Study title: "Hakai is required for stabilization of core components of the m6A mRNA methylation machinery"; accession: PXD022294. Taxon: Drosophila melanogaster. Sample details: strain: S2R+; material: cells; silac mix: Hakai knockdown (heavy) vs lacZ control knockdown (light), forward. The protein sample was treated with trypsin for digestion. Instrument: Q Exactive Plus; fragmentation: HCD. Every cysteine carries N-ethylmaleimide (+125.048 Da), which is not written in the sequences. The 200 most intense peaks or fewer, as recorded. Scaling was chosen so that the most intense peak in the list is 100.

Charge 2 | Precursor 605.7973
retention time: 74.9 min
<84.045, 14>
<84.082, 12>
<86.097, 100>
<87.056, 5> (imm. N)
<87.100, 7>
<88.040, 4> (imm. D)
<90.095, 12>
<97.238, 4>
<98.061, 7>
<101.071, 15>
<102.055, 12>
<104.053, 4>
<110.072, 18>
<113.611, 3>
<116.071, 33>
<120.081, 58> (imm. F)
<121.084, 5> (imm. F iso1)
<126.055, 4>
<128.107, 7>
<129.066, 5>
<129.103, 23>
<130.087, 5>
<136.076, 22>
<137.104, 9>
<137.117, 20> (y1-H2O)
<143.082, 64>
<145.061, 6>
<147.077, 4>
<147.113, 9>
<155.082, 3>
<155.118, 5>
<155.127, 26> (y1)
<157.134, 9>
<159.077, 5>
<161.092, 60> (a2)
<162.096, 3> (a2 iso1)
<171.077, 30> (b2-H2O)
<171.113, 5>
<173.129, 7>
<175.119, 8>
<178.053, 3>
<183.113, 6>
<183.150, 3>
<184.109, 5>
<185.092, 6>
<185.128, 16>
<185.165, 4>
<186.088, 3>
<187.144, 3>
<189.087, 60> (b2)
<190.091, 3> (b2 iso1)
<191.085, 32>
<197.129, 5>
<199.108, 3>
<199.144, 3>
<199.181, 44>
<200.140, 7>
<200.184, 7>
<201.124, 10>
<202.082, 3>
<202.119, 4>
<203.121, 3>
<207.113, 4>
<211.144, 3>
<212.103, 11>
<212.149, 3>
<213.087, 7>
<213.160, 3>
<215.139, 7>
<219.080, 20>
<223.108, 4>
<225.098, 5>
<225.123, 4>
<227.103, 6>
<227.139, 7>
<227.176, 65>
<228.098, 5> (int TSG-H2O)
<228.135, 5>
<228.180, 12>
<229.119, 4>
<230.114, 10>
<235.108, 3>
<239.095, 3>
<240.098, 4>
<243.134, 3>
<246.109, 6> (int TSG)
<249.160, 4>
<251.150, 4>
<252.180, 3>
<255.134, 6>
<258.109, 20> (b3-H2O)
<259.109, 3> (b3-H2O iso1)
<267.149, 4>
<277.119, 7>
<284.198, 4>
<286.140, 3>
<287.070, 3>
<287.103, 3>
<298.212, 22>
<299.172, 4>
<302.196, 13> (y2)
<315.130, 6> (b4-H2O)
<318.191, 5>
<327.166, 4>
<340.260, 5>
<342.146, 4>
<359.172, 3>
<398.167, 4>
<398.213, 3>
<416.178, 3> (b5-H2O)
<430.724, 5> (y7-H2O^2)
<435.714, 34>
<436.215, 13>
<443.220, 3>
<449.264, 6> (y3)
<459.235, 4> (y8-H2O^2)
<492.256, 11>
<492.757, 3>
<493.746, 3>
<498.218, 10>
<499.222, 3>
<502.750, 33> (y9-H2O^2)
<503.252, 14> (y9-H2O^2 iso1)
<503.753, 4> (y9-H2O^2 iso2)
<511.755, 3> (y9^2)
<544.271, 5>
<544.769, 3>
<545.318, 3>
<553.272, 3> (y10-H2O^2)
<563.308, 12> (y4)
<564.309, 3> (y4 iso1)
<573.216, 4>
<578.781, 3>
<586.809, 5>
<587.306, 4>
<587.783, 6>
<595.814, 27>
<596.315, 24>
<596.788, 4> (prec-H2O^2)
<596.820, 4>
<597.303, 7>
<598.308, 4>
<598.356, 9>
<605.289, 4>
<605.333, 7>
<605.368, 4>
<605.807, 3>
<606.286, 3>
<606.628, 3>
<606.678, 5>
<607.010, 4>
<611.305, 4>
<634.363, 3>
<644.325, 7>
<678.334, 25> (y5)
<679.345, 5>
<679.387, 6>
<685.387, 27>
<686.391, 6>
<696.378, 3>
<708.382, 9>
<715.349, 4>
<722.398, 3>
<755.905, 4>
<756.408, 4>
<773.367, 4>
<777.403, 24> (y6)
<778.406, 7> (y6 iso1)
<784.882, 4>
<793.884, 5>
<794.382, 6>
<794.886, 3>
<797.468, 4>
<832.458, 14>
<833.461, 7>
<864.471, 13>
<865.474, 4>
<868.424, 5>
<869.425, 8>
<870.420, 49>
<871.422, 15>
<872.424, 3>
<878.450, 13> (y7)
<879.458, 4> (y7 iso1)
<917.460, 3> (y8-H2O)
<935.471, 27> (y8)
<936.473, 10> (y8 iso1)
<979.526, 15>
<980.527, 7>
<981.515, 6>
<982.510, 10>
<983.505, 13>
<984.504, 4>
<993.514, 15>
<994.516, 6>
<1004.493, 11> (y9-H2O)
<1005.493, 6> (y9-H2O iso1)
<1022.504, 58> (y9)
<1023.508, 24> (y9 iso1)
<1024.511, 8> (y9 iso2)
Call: STSGTVDNFFK[+8.0142] - 99%
Modified residues: a heavy SILAC label on K11 | Chemical formula: C47[13C]6H79N11[15N]2O19 | Calculated monoisotopic mass: 1209.5757 Da | Share of listed intensity explained: 31% | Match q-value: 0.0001 | Observed mass: 1209.580 Da | Order taken from the database: S1-T2